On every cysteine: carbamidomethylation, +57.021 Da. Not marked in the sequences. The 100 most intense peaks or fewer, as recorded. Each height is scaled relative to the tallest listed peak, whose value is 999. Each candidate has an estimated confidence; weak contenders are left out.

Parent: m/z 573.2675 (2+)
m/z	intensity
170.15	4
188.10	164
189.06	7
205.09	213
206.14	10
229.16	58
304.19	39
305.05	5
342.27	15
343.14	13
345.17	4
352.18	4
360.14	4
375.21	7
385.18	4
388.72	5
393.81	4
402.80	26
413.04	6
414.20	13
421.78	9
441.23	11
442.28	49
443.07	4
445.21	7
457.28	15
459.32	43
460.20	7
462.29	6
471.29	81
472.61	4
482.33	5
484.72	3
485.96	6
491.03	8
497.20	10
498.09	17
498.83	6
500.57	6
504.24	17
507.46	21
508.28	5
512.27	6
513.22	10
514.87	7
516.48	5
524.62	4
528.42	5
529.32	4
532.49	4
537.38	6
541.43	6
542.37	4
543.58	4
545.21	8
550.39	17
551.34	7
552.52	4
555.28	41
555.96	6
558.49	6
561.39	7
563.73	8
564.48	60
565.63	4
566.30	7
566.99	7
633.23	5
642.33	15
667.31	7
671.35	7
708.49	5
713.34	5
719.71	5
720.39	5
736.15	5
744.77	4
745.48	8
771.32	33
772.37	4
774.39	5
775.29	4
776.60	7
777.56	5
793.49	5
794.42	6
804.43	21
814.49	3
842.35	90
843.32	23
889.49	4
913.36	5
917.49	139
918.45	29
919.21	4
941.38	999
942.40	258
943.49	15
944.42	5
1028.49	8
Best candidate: FEHVEEAVW
Reliability: 99%
Formula: C54H72N12O16 | Monoisotopic mass: 1144.5189 Da | Explained intensity: 67% | Bond coverage: 3 of 8
Peaks accounted for: y1-NH3 (188.10), y1 (205.09), y2 (304.19), b8^2+ (471.29), prec-H2O^2+ (564.48), b6 (771.32), b6 isotope (772.37), b7 (842.35), b7 isotope (843.32), b8 (941.38), b8 isotope (942.40)

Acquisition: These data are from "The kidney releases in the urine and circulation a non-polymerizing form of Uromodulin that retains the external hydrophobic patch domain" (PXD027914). Sample origin: Homo sapiens. Conditions of this sample: method: Orbitrap Fusion Lumos, chymotrypsin digest, CID. The sample was digested using chymotrypsin. The technique used to fragment the peptides was CID. Fragments were measured at unit resolution, so match them within 0.5 m/z.